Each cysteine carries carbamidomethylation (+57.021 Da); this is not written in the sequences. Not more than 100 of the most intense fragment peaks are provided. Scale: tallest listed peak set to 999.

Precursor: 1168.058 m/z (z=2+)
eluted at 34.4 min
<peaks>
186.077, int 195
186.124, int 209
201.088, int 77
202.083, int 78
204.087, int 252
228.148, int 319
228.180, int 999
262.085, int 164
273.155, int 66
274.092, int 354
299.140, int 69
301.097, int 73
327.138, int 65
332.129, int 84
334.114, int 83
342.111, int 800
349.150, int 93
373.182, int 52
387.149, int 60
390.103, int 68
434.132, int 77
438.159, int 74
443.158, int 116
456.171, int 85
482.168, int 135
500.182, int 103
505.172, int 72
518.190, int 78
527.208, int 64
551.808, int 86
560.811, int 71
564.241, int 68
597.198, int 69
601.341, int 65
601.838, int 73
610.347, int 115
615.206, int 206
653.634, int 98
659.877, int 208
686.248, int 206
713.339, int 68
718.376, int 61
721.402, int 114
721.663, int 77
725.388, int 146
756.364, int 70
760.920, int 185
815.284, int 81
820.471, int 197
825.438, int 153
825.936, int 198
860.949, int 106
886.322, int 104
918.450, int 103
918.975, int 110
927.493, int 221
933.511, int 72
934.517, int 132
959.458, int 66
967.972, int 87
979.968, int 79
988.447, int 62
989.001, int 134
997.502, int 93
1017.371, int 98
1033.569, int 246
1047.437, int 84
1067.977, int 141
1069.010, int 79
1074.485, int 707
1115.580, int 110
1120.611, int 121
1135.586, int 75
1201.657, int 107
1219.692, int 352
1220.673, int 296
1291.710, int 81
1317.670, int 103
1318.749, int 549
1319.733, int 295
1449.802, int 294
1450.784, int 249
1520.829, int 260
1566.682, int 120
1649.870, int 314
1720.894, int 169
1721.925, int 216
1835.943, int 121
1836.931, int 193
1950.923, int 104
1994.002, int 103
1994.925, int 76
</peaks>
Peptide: LSGKPTHVNVSVVMAEADGTCY
Probability: 99%
Molecular formula: C99H159N27O34S2 | Calculated mass: 2334.0984 Da | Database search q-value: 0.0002
Assigned peaks:
int(GK)	186.124
int(AE)	201.088
int(TC)	262.085
int(SGK)	273.155
int(MAE)	332.129
y2	342.111
int(AEAD)	387.149
int(DGTC)	434.132
y3	443.158
y4-H2O	482.168
y4	500.182
b11-H2O++	551.808
b11++	560.811
y5-H2O	597.198
b12-H2O++	601.341
b12-NH3++	601.838
b12++	610.347
y5	615.206
b13++	659.877
y6	686.248
b7	721.402
b14++	725.388
b15++	760.920
y7	815.284
b8	820.471
b16++	825.438
b16++ 13C	825.936
b17++	860.949
y8	886.322
b9	934.517
b20-NH3++	989.001
b20++	997.502
y9	1017.371
b10	1033.569
y20++	1067.977
b21-NH3++	1069.010
b11	1120.611
b12-H2O	1201.657
b12	1219.692
b13	1318.749
b14	1449.802
b15	1520.829
b16	1649.870
b17	1720.894
b18	1835.943
b18 13C	1836.931
b20	1994.002

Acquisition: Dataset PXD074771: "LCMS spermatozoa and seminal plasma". The analysed material came from Equus caballus. Ejaculates separated into seminal plasma and sperm pellet; proteins digested and analysed by Vanquish nanoLC with Orbitrap Exploris 240 in DDA mode; Sequest HT search against horse UniProt proteome, 1% FDR. Conditions of this sample: material: spermatozoa (semen pellet). The digesting enzyme was trypsin. Fragmentation type: HCD.